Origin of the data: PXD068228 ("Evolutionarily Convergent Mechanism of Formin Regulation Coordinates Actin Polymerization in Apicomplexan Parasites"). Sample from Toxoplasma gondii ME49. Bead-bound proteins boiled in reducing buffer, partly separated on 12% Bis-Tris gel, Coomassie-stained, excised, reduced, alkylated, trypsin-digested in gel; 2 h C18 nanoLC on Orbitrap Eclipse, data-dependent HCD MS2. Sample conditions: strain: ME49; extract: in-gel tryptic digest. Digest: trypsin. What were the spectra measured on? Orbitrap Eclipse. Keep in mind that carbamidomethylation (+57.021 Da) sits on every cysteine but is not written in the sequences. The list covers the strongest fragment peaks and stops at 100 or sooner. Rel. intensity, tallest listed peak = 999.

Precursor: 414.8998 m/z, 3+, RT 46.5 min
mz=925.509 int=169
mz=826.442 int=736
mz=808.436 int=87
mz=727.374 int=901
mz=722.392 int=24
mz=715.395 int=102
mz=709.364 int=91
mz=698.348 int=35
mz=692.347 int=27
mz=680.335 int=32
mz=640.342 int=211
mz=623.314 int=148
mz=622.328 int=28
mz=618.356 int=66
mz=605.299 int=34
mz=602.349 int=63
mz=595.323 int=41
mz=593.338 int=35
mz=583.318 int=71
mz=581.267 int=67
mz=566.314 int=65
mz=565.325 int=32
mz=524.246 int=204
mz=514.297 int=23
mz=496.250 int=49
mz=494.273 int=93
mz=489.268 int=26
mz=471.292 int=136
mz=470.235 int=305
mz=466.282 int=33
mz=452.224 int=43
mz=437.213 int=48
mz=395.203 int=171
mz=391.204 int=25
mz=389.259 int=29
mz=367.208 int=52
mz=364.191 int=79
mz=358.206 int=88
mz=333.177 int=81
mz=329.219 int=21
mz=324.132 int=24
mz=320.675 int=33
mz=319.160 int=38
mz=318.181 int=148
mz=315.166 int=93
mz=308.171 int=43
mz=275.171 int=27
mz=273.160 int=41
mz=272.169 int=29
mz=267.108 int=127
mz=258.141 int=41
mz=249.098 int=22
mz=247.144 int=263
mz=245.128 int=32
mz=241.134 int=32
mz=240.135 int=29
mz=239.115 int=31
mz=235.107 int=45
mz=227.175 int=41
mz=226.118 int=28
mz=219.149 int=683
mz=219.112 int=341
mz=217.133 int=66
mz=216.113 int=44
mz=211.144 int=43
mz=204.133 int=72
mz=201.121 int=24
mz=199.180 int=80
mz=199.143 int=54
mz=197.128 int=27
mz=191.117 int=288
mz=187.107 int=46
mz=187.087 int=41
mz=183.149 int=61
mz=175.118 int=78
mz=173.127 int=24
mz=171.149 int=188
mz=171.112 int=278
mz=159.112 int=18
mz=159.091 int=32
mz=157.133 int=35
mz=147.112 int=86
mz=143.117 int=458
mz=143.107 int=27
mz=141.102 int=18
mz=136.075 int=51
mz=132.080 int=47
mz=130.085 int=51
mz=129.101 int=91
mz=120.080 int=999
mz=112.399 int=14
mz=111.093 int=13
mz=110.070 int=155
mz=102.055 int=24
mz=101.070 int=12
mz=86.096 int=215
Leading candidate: VAFVVSGLHEGK (0.99)
Molecular formula: C57H91N15O16
Calculated monoisotopic mass: 1241.6768 Da
Share of listed intensity explained: 76%
Taxon: Toxoplasma gondii
Annotation: immonium L/I (86.096) | immonium E (102.055) | immonium H (110.070) | immonium F (120.080) | y1-H2O (129.101) | y1-NH3 (130.085) | a2 (143.117) | y1 (147.112) | b2 (171.112) | internal VV-CO (171.149) | y2-NH3 (187.107) | internal AF-CO (191.117) | internal VV (199.143) | y2 (204.133) | internal AF (219.112) | internal FV-CO (219.149) | internal HE-CO (239.115) | internal FV (247.144) | internal HE-H2O (249.098) | internal HE (267.108) | internal GLH (308.171) | y3-H2O (315.166) | b3 (318.181) | y6++ (320.675) | internal HEG (324.132) | y3 (333.177) | y7++ (364.191) | internal SGLH (395.203) | internal GLHE (437.213) | y4-H2O (452.224) | y4 (470.235) | y5 (583.318) | y6-H2O (622.328) | y6-NH3 (623.314) | y6 (640.342) | y7-H2O (709.364) | y7 (727.374) | y8-H2O (808.436) | y8 (826.442) | y9 (925.509)